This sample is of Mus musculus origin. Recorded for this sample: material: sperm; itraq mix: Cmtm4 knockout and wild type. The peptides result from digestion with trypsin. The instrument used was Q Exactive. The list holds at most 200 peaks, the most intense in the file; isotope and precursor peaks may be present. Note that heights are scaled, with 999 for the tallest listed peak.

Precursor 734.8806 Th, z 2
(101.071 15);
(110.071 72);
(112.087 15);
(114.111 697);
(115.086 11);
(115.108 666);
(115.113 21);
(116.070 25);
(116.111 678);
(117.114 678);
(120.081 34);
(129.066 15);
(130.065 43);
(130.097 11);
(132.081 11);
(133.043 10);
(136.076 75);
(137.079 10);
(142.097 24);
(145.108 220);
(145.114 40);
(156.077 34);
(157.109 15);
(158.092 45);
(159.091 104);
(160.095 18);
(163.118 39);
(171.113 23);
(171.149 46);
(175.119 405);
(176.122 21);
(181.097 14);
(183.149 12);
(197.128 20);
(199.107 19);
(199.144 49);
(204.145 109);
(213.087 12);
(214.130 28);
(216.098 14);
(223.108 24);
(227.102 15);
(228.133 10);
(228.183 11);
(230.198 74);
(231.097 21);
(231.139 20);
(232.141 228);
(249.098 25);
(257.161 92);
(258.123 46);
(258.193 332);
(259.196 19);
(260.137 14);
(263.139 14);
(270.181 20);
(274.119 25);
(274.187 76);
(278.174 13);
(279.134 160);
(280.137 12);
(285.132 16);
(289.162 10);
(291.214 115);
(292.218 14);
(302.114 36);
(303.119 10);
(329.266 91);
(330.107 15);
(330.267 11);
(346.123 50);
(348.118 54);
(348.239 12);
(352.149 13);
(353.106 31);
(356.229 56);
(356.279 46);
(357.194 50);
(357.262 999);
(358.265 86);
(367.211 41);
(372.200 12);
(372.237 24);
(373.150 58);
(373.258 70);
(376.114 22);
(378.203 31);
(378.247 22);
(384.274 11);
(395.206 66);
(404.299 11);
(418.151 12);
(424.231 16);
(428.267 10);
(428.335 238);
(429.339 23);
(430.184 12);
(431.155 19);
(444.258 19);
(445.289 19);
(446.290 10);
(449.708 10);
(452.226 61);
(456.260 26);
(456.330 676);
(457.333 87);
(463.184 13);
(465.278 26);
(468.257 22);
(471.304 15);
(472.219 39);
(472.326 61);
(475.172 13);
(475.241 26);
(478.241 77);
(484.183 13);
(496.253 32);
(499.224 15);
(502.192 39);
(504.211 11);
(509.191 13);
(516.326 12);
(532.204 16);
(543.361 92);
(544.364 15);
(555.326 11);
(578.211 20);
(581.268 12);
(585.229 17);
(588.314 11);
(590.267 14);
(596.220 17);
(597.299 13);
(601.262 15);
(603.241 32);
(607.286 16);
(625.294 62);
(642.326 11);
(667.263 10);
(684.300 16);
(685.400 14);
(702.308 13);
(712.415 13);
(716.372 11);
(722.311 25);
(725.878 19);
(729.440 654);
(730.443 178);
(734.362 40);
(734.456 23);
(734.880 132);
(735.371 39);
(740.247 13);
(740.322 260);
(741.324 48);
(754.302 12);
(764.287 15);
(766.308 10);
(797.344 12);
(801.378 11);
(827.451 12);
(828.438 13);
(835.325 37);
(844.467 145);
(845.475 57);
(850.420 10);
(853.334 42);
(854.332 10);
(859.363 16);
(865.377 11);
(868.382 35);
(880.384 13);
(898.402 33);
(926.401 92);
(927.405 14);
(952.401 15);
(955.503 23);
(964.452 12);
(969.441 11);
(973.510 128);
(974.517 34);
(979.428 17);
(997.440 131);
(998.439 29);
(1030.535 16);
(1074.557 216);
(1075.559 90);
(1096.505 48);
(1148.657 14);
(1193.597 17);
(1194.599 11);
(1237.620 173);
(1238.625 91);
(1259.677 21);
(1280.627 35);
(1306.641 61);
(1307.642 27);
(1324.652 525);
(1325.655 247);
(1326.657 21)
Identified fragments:
y1: 175.119
y2: 274.187
y3: 373.258
y4: 472.326
y5: 543.361
y6: 729.440
y7: 844.467
y8: 973.510
y9: 1074.557
y10: 1237.620
b1: 232.141
b2: 395.206
b3: 496.253
b4: 625.294
b5: 740.322
b6: 926.401
b7: 997.440
b8: 1096.505
y1-H2O: 157.109
y1-NH3: 158.092
y2-NH3: 257.161
y3-NH3: 356.229
y6-NH3: 712.415
y8-H2O: 955.503
b3-H2O: 478.241
b4-H2O: 607.286
b5-H2O: 722.311
b7-H2O: 979.428
a1: 204.145
a2: 367.211
a3: 468.257
a4: 597.299
a6: 898.402
a7: 969.441
p-H2O++: 725.878
p++: 734.880
int(AV): 171.113
int(VV-CO): 171.149
int(VV): 199.144
int(TE-H2O): 213.087
int(TE): 231.097
int(WA): 258.123
int(AVV): 270.181
int(DW-CO): 274.119
int(DW): 302.114
int(TED): 346.123
int(WAV): 357.194
int(DWA): 373.150
int(EDW): 431.155
int(WAVV): 456.260
int(DWAV): 472.219
int(EDWA): 502.192
int(YTED): 509.191
int(TEDW): 532.204
immonium R-NH3: 112.087
immonium Y: 136.076
immonium W: 159.091
whole tag: 145.108
reporter: 114.111
reporter: 115.108
reporter: 115.113
reporter: 116.111
reporter: 117.114
immonium Y iso1: 137.079
immonium W iso1: 160.095
y1 iso1: 176.122
int(DW) iso1: 303.119
y5 iso1: 544.364
y6 iso1: 730.443
b5 iso1: 741.324
y7 iso1: 845.475
b6 iso1: 927.405
y8 iso1: 974.517
b7 iso1: 998.439
y9 iso1: 1075.559
y10 iso1: 1238.625
Leading candidate: (+144.10)-SYTEDWAVVVR
Reliability: 99%
Modifications: an iTRAQ 4-plex tag on the N-terminus | Chemical formula: C64[13C]3H101N16[15N]O20 | Calculated monoisotopic mass: 1467.7480 Da | Mass error: -0.9 ppm | Intensity explained: 58% | Taxon: Mus musculus | Neutral mass: 1467.747 Da | Order taken from the database: none